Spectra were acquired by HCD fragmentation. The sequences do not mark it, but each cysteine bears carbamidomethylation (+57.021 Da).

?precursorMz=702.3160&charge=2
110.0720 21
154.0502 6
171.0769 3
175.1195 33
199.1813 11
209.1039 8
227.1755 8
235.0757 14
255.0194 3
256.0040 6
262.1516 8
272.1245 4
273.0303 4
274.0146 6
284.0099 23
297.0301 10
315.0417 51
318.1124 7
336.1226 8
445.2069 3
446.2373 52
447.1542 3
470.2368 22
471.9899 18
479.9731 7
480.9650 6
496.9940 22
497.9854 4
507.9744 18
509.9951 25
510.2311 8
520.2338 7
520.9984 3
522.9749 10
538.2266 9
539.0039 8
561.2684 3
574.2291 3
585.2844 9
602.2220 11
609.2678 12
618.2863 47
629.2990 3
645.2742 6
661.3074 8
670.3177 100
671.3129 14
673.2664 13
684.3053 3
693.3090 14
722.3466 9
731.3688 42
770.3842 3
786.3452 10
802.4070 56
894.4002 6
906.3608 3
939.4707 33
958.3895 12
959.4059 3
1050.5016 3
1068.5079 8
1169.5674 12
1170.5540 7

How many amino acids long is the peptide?
Its length is 13 residues.

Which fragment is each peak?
[(175.1195, "y1"), (446.2373, "y4"), (561.2684, "y5"), (618.2863, "y6"), (731.3688, "y7"), (802.4070, "y8"), (939.4707, "y9"), (470.2368, "y9 2+"), (1068.5079, "y10"), (1169.5674, "y11"), (585.2844, "y11 2+"), (235.0757, "b2"), (336.1226, "b3"), (602.2220, "b5"), (673.2664, "b6"), (786.3452, "b7"), (958.3895, "b9"), (1050.5016, "y10-H2O"), (171.0769, "b2-CH4SO"), (272.1245, "b3-CH4SO"), (318.1124, "b3-H2O"), (447.1542, "b4-H2O"), (538.2266, "b5-CH4SO"), (609.2678, "b6-CH4SO"), (722.3466, "b7-CH4SO"), (894.4002, "b9-CH4SO"), (574.2291, "a5"), (670.3177, "precursor-CH4SO 2+"), (693.3090, "precursor-H2O 2+"), (209.1039, "HA internal"), (110.0720, "immonium H")]

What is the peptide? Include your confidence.
SM[Oxidation]TEHALGDGVDR, probability 0.99

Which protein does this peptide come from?
Protein Smaug homolog 1 (SAMD4A, Q9UPU9), residues 702 to 714.

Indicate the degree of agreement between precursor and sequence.
That is an error of +2.0 ppm, since the calculated m/z is 702.3146.

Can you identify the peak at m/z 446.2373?
You are looking at y4 at m/z 446.2373, which corresponds to the last 4 residues (GVDR), charge 1+.